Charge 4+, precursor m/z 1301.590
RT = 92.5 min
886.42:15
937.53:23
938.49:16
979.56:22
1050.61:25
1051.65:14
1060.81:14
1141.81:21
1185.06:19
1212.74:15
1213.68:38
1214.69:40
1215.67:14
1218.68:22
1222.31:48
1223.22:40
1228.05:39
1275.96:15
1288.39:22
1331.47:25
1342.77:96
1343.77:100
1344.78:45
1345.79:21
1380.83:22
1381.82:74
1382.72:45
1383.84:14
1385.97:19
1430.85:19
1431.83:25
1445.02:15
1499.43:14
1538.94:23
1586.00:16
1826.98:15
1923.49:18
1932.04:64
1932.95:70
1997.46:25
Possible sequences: {"(tmtpro)-FVAISDLYEPIDDGC(cam)ESQVFC(cam)SC(cam)SYDATTHFETTC(cam)NDIK(tmtpro)": "uncertain"}
Neutral mass: 5202.331 Da
Labelled peaks: 886.42 is y12 2+, 937.53 is b6, 938.49 is b6 isotope, 1050.61 is b7, 1051.65 is b7 isotope, 1060.81 is y15 2+, 1213.68 is b8, 1222.31 is b19 2+, 1342.77 is b9, 1343.77 is b9 isotope, 1430.85 is y21 2+, 1431.83 is y9, 1499.43 is b23 2+

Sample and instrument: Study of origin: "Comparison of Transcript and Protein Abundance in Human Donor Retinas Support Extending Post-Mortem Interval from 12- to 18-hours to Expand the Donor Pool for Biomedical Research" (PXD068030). Sample species: Homo sapiens. Experimental condition: material: retina (macular punch inferior to fovea); mixed in multiplex: post-mortem interval 12 h and 18 h, 7 donors; fraction: high pH fraction 26% acetonitrile. Peptides were produced with trypsin as the protease. The mass spectrometer used was Orbitrap Eclipse, with CID as the fragmentation method. Low-resolution MS/MS; allow 0.5 m/z on fragment masses.